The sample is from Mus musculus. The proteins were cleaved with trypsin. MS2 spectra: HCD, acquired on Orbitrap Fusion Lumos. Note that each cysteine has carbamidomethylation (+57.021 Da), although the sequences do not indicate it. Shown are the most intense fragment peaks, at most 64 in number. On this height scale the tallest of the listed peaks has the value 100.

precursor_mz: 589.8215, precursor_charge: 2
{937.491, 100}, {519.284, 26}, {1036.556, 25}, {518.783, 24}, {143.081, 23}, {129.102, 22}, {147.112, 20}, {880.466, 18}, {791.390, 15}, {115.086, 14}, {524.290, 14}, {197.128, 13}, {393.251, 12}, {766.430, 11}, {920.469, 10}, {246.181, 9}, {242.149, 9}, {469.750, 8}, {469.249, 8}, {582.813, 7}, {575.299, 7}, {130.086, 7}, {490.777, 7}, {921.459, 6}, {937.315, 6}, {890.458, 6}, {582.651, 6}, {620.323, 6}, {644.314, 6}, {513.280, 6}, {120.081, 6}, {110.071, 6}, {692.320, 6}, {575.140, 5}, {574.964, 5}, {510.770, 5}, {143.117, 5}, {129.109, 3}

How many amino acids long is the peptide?
Residue count: 10.

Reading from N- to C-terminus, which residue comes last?
Lysine [K].

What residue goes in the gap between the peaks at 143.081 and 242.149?
Observed 99.068, residue mass 99.068, matched to valine (V).

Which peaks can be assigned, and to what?
115.086: a2
120.081: imm. F
129.102: y1-18
130.086: y1-17
143.081: b2
147.112: y1
242.149: b3
246.181: y2
393.251: y3
469.249: y7^2
469.750: y7^2+i
513.280: internal-VGNK[GG]
518.783: y8^2
519.284: y8^2+i
524.290: y4
620.323: internal-K[GG]MFV
766.430: y5
880.466: y6
920.469: y7-17
937.491: y7
1036.556: y8

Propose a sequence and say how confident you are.
AAVGNK[GG]MFVK - 99%

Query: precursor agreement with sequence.
We calculate m/z 589.8212, so the error is +0.6 ppm.